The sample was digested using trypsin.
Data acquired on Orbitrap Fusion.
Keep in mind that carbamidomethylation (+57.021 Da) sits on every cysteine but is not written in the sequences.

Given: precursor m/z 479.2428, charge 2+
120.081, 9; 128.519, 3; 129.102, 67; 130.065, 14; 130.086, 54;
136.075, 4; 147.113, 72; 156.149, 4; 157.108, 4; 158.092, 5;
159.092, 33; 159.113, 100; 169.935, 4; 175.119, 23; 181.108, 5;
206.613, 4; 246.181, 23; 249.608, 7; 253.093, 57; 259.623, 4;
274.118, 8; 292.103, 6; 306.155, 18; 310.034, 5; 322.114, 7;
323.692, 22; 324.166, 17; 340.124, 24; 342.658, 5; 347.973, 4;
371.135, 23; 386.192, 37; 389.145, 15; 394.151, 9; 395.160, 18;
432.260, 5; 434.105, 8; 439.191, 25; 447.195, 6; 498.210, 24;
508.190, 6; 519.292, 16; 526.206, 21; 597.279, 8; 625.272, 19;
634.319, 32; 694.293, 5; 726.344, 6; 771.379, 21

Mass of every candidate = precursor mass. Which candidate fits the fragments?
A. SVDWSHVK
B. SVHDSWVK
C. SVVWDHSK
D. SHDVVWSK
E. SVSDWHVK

B, namely SVHDSWVK. Tally of matched b and y ions: 4 for A, 9 for B, 3 for C, 4 for D and 4 for E.

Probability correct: 0.99
Annotation: 129.102 (y1-H2O), 130.086 (y1-NH3), 147.113 (y1), 159.092 (Imm-W), 159.113 (a2), 246.181 (y2), 253.093 (int HD), 274.118 (int SW), 306.155 (b3-H2O), 322.114 (int HDS-H2O), 324.166 (b3), 340.124 (int HDS), 371.135 (int DSW-H2O), 386.192 (y6(2+)), 389.145 (int DSW), 432.260 (y3), 439.191 (b4), 519.292 (y4), 526.206 (int HDSW), 634.319 (y5), 694.293 (b6-H2O), 771.379 (y6)